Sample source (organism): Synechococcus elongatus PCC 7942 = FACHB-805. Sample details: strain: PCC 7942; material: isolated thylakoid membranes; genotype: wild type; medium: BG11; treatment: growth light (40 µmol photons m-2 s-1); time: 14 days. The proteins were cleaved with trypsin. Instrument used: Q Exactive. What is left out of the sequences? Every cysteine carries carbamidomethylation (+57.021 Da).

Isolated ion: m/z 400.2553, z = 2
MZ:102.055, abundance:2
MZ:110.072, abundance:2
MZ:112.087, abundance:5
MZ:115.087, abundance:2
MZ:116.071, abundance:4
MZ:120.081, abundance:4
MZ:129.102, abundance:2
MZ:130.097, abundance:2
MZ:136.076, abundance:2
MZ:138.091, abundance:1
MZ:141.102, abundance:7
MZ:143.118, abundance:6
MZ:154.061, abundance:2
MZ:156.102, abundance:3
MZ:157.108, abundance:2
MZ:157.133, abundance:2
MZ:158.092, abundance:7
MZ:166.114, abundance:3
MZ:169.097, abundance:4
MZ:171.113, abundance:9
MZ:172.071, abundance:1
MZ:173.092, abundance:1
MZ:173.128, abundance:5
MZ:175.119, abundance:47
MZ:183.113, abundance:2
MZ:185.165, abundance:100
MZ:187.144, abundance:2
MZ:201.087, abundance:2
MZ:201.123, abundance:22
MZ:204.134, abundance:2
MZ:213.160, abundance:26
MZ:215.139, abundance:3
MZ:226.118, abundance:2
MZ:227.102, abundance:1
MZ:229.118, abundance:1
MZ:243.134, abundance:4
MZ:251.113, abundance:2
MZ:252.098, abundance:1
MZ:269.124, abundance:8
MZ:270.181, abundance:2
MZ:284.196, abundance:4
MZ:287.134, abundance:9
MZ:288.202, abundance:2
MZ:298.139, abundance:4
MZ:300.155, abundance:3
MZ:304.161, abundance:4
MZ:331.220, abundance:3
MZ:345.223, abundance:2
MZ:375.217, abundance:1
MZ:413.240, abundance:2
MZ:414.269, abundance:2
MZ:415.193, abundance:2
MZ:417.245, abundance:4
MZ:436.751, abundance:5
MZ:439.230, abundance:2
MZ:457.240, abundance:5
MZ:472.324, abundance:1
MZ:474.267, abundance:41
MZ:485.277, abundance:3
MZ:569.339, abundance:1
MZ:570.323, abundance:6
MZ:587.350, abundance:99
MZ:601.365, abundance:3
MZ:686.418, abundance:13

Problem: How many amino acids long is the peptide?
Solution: 7 residues in total.

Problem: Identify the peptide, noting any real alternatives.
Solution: LVLGLER
P(correct): 0.99

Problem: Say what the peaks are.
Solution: [(102.055, "Imm-E"), (112.087, "Imm-R-NH3"), (143.118, "LG-CO internal"), (157.108, "y(1)-H2O"), (158.092, "y(1)-NH3"), (171.113, "LG internal"), (175.119, "y(1)"), (185.165, "a(2)"), (213.160, "b(2)"), (215.139, "LE-CO internal"), (243.134, "LE internal"), (270.181, "VLG internal"), (284.196, "LGL internal"), (287.134, "y(2)-NH3"), (300.155, "GLE internal"), (304.161, "y(2)"), (413.240, "LGLE internal"), (417.245, "y(3)"), (457.240, "y(4)-NH3"), (474.267, "y(4)"), (569.339, "y(5)-H2O"), (570.323, "y(5)-NH3"), (587.350, "y(5)"), (686.418, "y(6)")]

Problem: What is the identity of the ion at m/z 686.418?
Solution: The peak at m/z 686.418 comes from y(6), that is, the last 6 residues (VLGLER), charge 1+.

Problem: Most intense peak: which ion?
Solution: The signal at m/z 185.165 corresponds to a(2), namely the first 2 residues (LV), charge 1+, minus CO.

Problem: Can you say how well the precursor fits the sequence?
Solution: The calculated m/z equals 400.2554; accordingly, the error equals -0.4 ppm.